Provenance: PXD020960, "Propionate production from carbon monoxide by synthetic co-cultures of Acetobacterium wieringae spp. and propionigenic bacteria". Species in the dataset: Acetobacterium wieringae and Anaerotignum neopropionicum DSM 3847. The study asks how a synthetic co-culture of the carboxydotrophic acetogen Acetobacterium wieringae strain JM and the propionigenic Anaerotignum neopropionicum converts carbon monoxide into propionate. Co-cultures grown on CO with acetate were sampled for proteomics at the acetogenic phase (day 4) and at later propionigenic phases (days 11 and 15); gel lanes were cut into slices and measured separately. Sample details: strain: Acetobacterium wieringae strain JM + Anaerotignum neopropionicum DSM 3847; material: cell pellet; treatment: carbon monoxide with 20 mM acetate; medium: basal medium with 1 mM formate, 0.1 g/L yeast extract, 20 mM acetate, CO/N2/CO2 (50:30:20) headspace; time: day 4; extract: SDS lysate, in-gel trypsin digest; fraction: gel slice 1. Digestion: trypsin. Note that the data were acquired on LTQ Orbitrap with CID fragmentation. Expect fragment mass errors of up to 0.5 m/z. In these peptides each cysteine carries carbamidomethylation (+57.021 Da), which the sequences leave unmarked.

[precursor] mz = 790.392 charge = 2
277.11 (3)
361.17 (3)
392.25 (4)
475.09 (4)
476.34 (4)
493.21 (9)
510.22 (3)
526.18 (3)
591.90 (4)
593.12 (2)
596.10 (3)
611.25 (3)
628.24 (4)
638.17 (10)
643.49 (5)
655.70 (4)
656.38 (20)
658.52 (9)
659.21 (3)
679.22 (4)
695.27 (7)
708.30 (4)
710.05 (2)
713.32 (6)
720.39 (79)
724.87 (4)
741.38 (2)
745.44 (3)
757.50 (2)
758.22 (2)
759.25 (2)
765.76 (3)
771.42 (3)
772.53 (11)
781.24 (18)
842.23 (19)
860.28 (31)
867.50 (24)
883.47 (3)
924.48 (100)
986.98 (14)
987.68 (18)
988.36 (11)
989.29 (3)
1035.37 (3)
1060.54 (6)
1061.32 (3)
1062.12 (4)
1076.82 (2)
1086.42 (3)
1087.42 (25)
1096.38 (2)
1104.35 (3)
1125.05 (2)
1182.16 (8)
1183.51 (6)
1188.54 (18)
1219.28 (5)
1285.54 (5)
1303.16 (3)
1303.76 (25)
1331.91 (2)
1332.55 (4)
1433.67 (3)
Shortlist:
  LYDTYGFPFDLTK | very strong, 99%
Elemental formula: C77H106N14O22
Calculated mass: 1578.7606 Da
Bond coverage: 10 of 12
From protein: Alanine--tRNA ligase (alaS, A0ABY6HCI4)
Measured neutral mass: 1578.769 Da
Order taken from the database: L1-Y2, P8-F9
Fragment annotation:
mz,ion
277.11,b2
361.17,y3
392.25,b3
476.34,y4
493.21,b4
628.24,a5
638.17,b5-H2O
656.38,b5
695.27,b6-H2O
713.32,b6
720.39,y6
781.24,precursor-H2O^2
842.23,b7-H2O
860.28,b7
867.50,y7
924.48,y8
1086.42,b9-H2O
1087.42,y9
1188.54,y10
1285.54,y11-H2O
1303.76,y11
1332.55,b11
1433.67,b12